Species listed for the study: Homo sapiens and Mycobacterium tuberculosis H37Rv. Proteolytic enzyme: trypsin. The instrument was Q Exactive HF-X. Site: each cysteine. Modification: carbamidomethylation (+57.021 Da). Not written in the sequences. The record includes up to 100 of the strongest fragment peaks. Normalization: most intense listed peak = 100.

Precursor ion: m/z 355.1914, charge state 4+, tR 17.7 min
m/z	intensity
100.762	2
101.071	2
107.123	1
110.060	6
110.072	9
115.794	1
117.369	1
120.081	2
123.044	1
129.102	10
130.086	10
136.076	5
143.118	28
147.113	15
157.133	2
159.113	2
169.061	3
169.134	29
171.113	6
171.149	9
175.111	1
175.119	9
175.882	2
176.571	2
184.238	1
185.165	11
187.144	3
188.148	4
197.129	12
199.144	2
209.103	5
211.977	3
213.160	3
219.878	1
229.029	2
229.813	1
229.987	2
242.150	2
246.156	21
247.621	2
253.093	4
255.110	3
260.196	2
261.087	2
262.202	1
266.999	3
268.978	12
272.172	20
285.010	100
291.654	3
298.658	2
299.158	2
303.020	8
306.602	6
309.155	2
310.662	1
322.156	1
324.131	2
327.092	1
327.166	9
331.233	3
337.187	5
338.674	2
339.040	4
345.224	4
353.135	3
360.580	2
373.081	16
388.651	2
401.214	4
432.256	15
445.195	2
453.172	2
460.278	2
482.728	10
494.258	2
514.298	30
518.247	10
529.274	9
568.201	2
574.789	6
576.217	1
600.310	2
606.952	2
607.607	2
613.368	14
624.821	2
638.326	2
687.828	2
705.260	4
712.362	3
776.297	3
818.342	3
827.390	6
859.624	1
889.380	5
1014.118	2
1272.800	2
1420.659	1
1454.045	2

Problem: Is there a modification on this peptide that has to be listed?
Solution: No.

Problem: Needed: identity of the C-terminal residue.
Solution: Lysine (K)

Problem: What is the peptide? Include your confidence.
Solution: AVVLAHDHDEAIK [0.99]

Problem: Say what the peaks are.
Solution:
ion	m/z
imm H	110.07
y1-H2O	129.10
y1-NH3	130.09
a2	143.12
y1	147.11
b2	171.11
y2	260.20
y8³⁺	322.16
y3	331.23
y4	460.28
y8²⁺	482.73
y9²⁺	518.25
y10²⁺	574.79
y6	712.36
y7	827.39

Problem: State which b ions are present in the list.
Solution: b2.

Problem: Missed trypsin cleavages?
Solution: Zero missed sites.

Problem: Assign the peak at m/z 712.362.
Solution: The annotation at m/z 712.362 is y6, which stands for the last 6 residues (HDEAIK), charge 1+.

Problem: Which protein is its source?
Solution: Polyketide synthase Pks13 (pks13, I6X8D2, Mycobacterium tuberculosis), residues 675 to 687.